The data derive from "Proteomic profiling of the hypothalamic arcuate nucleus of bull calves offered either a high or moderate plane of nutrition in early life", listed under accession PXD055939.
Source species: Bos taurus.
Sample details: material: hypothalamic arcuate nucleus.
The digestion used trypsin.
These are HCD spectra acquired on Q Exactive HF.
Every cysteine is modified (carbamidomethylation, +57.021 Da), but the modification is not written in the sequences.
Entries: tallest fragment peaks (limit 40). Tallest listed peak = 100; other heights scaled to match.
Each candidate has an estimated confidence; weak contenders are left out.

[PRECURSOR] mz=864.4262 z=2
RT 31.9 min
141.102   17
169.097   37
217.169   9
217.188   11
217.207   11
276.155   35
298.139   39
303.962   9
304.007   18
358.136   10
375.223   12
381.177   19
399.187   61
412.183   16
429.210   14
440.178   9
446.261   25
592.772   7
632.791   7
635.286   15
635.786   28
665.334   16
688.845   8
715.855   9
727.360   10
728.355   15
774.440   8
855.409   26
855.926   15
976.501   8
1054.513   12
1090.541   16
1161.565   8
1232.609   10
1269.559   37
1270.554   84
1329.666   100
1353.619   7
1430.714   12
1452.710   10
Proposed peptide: PAETPAANSDQTVAVKE
Reliability: 99%
Modifications: none | Chemical formula: C72H118N20O29 | Share of listed intensity explained: 58% | Bonds covered: 11 of 16 | From protein: Brain acid soluble protein 1 (BASP1, P80724) | Taxon: Bos taurus | Precursor neutral mass: 1726.838 Da | Residues the ladder does not order: P1-A2, S9-D10, Q11-V13, K16-E17
Fragment annotation:
141.102,a2
169.097,b2
276.155,y2
298.139,b3
375.223,y3
381.177,b4-H2O
399.187,b4
446.261,y4
665.334,y13++
715.855,y14++
774.440,y7
855.409,precursor-H2O++
976.501,y9
1090.541,y10
1161.565,y11
1232.609,y12
1329.666,y13
1353.619,b14
1430.714,y14
1452.710,b15